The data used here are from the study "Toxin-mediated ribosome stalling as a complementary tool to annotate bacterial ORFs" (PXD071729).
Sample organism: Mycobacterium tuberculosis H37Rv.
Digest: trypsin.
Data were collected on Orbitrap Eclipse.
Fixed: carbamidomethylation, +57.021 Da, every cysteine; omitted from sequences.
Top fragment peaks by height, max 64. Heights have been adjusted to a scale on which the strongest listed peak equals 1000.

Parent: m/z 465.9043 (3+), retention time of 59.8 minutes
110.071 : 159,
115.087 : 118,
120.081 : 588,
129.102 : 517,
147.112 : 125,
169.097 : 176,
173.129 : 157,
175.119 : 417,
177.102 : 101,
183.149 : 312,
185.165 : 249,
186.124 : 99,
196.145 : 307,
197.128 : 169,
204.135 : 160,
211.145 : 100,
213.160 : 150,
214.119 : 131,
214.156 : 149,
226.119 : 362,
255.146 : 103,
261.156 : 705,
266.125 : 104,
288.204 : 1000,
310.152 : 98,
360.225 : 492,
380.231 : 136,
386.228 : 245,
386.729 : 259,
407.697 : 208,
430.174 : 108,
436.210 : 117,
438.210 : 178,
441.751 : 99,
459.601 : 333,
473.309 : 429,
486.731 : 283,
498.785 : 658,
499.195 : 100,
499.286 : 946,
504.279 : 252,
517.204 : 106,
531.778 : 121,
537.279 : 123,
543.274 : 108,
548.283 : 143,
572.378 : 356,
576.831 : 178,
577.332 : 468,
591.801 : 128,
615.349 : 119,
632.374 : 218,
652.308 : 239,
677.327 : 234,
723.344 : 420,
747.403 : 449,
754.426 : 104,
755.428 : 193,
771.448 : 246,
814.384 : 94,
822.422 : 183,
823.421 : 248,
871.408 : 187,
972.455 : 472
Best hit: VNPITGHEEFPR (very high, 99%)
Mods: none
Cleavages seen: 8 of 11
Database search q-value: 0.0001
Explained peaks:
- 175.119: y1 +R
- 548.283: y4 +EFP
- 677.327: y5 +E
- 814.384: y6 +H
- 407.697: y6 2+
- 871.408: y7 +G
- 436.210: y7 2+
- 972.455: y8 +T
- 486.731: y8 2+
- 543.274: y9 2+ +I
- 591.801: y10 2+ +P
- 214.119: b2 +VN
- 255.146: y2-NH3
- 186.124: a2
- 110.071: immonium H
- 120.081: immonium F